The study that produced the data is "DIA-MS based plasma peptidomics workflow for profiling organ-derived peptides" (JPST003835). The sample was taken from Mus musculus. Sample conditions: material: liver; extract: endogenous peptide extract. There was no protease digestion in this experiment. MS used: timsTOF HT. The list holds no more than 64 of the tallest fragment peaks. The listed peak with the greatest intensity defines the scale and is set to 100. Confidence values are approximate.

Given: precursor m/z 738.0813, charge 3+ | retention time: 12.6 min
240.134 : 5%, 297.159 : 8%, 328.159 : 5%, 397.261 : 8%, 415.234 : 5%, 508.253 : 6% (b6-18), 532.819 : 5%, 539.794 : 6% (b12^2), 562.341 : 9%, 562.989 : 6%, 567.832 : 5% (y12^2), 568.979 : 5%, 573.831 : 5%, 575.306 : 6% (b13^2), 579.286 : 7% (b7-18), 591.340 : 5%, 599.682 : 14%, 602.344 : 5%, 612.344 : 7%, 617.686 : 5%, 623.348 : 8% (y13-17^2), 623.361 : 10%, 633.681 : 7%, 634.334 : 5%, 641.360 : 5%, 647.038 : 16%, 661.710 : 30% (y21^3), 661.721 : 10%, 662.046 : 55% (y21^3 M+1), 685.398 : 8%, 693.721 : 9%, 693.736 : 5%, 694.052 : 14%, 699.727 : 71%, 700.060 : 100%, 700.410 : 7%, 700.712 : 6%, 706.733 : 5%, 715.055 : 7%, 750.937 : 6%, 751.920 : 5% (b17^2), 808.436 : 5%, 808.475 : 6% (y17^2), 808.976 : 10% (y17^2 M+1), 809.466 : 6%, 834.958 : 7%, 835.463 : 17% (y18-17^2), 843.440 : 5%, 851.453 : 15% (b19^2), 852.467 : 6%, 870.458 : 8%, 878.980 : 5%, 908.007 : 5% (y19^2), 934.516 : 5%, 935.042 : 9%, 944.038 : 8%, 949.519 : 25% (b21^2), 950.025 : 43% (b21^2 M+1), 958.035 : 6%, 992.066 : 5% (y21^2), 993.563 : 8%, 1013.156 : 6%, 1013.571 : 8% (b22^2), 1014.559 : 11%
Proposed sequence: ASAPAQAPKGAQAPKGAQAPVKAP, 90%
Formula: C97H162N30O29
Explained intensity: 35%
Backbone bonds with an ion: 9 of 23
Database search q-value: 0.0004
From protein: Large ribosomal subunit protein eL29 (Rpl29, P47915)
Neutral mass: 2211.222 Da
Stretches of unproven order: A1-A3, P4-A5, Q6-A7, P8-Q12, P14-A17, Q18-A19, P20-V21, A23-P24